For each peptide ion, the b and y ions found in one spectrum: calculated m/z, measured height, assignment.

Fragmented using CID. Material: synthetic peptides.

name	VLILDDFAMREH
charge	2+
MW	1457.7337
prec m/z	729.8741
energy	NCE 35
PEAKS
1359.673 Th / 0.01 y11
1303.672 Th / 0.42 b11
1246.589 Th / 0.17 y10
1174.629 Th / 0.17 b10
1133.504 Th / 0.46 y9
1020.420 Th / 0.66 y8
1018.528 Th / 0.03 b9
905.393 Th / 0.52 y7
887.487 Th / 0.07 b8
816.450 Th / 0.04 b7
790.366 Th / 0.54 y6
680.340 Th / 0.18 y11^2
669.382 Th / 0.10 b6
652.339 Th / 0.04 b11^2
643.298 Th / 0.36 y5
623.798 Th / 1.00 y10^2
572.261 Th / 0.30 y4
567.256 Th / 0.38 y9^2
554.355 Th / 0.11 b5
510.714 Th / 0.10 y8^2
453.200 Th / 0.05 y7^2
441.220 Th / 0.25 y3
439.328 Th / 0.05 b4
395.687 Th / 0.03 y6^2
326.244 Th / 0.18 b3
285.119 Th / 0.08 y2
213.160 Th / 0.08 b2

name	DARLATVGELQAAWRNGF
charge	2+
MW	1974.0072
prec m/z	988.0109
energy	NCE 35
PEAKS
1859.988 Th / 0.01 y17
1638.871 Th / 0.01 b15
1632.849 Th / 0.01 y15
1519.765 Th / 0.01 y14
1482.770 Th / 0.01 b14
1448.728 Th / 0.01 y13
1347.680 Th / 0.02 y12
1296.691 Th / 0.02 b13
1248.612 Th / 0.05 y11
1225.654 Th / 0.01 b12
1191.591 Th / 0.01 y10
1154.616 Th / 0.02 b11
1062.548 Th / 0.05 y9
1026.558 Th / 0.01 b10
949.464 Th / 0.02 y8
930.497 Th / 1.00 y17^2
913.474 Th / 0.06 b9
905.471 Th / 0.03 b17^2
894.979 Th / 0.03 y16^2
876.961 Th / 0.03 b16^2
821.405 Th / 0.03 y7
819.939 Th / 0.04 b15^2
816.928 Th / 0.01 y15^2
784.431 Th / 0.01 b8
760.386 Th / 0.01 y14^2
750.368 Th / 0.02 y6
727.410 Th / 0.01 b7
679.331 Th / 0.01 y5
674.344 Th / 0.01 y12^2
628.341 Th / 0.01 b6
613.330 Th / 0.01 b12^2
596.299 Th / 0.01 y10^2
527.294 Th / 0.01 b5
493.252 Th / 0.01 y4
457.241 Th / 0.01 b9^2
456.257 Th / 0.01 b4
343.172 Th / 0.01 b3
337.151 Th / 0.01 y3

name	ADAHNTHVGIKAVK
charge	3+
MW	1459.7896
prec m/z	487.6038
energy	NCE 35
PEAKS
1144.586 Th / 0.01 b11
1066.637 Th / 0.01 y10
1016.491 Th / 0.02 b10
952.594 Th / 0.01 y9
903.407 Th / 0.01 b9
851.546 Th / 0.01 y8
846.385 Th / 0.02 b8
747.317 Th / 0.12 b7
714.487 Th / 0.13 y7
695.383 Th / 0.06 y13^2
657.849 Th / 0.37 b13^2
637.870 Th / 0.13 y12^2
615.419 Th / 0.34 y6
610.258 Th / 0.03 b6
608.315 Th / 0.05 b12^2
602.352 Th / 0.11 y11^2
572.797 Th / 0.05 b11^2
558.397 Th / 0.02 y5
533.822 Th / 0.11 y10^2
509.210 Th / 0.04 b5
508.749 Th / 0.02 b10^2
452.207 Th / 0.09 b9^2
445.313 Th / 0.05 y4
426.277 Th / 1.00 y8^2
395.167 Th / 0.04 b4
317.218 Th / 0.03 y3
308.213 Th / 0.01 y6^2
305.633 Th / 0.01 b6^2
279.702 Th / 0.01 y5^2
258.108 Th / 0.01 b3
255.109 Th / 0.01 b5^2
246.181 Th / 0.01 y2
223.160 Th / 0.01 y4^2
198.087 Th / 0.01 b4^2
187.071 Th / 0.03 b2
159.113 Th / 0.01 y3^2
147.113 Th / 0.02 y1

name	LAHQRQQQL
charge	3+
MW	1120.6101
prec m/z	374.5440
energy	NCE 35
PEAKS
862.464 Th / 0.01 b7
672.379 Th / 0.01 y5
606.347 Th / 0.01 b5
516.278 Th / 0.01 y4
504.770 Th / 0.08 y8^2
495.765 Th / 1.00 b8^2
469.252 Th / 0.03 y7^2
450.246 Th / 0.01 b4
431.736 Th / 0.20 b7^2
400.722 Th / 0.01 y6^2
388.219 Th / 0.01 y3
367.706 Th / 0.02 b6^2
336.693 Th / 0.01 y5^2
303.677 Th / 0.01 b5^2
260.160 Th / 0.02 y2
225.627 Th / 0.01 b4^2
185.128 Th / 0.01 b2
132.102 Th / 0.08 y1

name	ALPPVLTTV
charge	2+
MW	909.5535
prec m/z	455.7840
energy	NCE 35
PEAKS
839.524 Th / 0.01 y8
793.482 Th / 0.18 b8
726.440 Th / 0.29 y7
692.434 Th / 0.12 b7
629.387 Th / 0.04 y6
591.386 Th / 1.00 b6
532.334 Th / 0.01 y5
478.302 Th / 0.20 b5
433.266 Th / 0.77 y4
379.234 Th / 0.04 b4
320.182 Th / 0.49 y3
282.181 Th / 0.02 b3
219.134 Th / 0.12 y2
185.128 Th / 0.15 b2

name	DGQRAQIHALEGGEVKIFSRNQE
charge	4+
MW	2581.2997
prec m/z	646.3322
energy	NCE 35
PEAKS
1276.639 Th / 0.01 b12
1249.654 Th / 0.01 y10
1219.618 Th / 0.01 b11
1205.633 Th / 0.01 y21^2
1154.101 Th / 0.01 b21^2
1141.604 Th / 0.01 y20^2
1120.611 Th / 0.01 y9
1090.575 Th / 0.02 b10
1063.553 Th / 0.01 y19^2
1021.543 Th / 0.04 y8
977.491 Th / 0.03 b9
975.513 Th / 0.01 b18^2
907.463 Th / 0.12 y16^2
906.454 Th / 0.06 b8
893.448 Th / 0.37 y7
845.437 Th / 0.25 b16^2
838.934 Th / 0.53 y15^2
812.423 Th / 0.13 b22^3
803.415 Th / 0.35 y14^2
781.390 Th / 0.77 b15^2
780.363 Th / 0.61 y6
769.737 Th / 0.39 b21^3
769.395 Th / 0.39 b7
761.405 Th / 0.04 y20^3
746.873 Th / 0.11 y13^2
731.855 Th / 1.00 b14^2
709.371 Th / 0.04 y19^3
685.692 Th / 0.02 y18^3
682.352 Th / 0.14 y12^2
679.689 Th / 0.02 b19^3
667.334 Th / 0.09 b13^2
656.311 Th / 0.07 b6
638.823 Th / 0.02 b12^2
633.295 Th / 0.20 y5
625.330 Th / 0.06 y10^2
610.313 Th / 0.20 b11^2
601.655 Th / 0.23 b17^3
560.809 Th / 0.26 y9^2
559.625 Th / 0.06 y15^3
546.263 Th / 0.13 y4
545.791 Th / 0.06 b10^2
528.253 Th / 0.02 b5
521.262 Th / 0.02 b15^3
511.275 Th / 0.09 y8^2
498.251 Th / 0.02 y13^3
489.249 Th / 0.32 b9^2
488.239 Th / 0.03 b14^3
457.215 Th / 0.02 b4
455.237 Th / 0.03 y12^3
453.731 Th / 0.26 b8^2
447.227 Th / 0.04 y7^2
445.225 Th / 0.02 b13^3
436.230 Th / 0.02 y11^3
426.218 Th / 0.01 b12^3
417.223 Th / 0.02 y10^3
407.211 Th / 0.01 b11^3
390.162 Th / 0.01 y3
385.201 Th / 0.02 b7^2
374.208 Th / 0.02 y9^3
364.197 Th / 0.01 b10^3
341.186 Th / 0.01 y8^3
328.659 Th / 0.01 b6^2
326.502 Th / 0.01 b9^3
317.151 Th / 0.01 y5^2
301.114 Th / 0.01 b3
276.119 Th / 0.01 y2
229.111 Th / 0.01 b4^2

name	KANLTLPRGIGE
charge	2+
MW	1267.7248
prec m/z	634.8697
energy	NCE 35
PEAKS
1140.637 Th / 0.42 y11
1121.679 Th / 0.01 b11
1069.600 Th / 0.39 y10
1064.657 Th / 0.01 b10
955.557 Th / 0.24 y9
951.573 Th / 0.01 b9
894.552 Th / 0.03 b8
842.473 Th / 1.00 y8
741.425 Th / 0.47 y7
738.451 Th / 0.01 b7
641.398 Th / 0.07 b6
628.341 Th / 0.67 y6
570.822 Th / 0.09 y11^2
561.343 Th / 0.11 b11^2
535.304 Th / 0.01 y10^2
532.832 Th / 0.19 b10^2
531.289 Th / 0.04 y5
528.314 Th / 0.06 b5
478.282 Th / 0.01 y9^2
476.290 Th / 0.04 b9^2
447.780 Th / 0.04 b8^2
427.266 Th / 0.09 b4
375.187 Th / 0.01 y4
371.216 Th / 0.01 y7^2
321.203 Th / 0.01 b6^2
318.166 Th / 0.01 y3
314.182 Th / 0.02 b3
205.082 Th / 0.01 y2
200.139 Th / 0.04 b2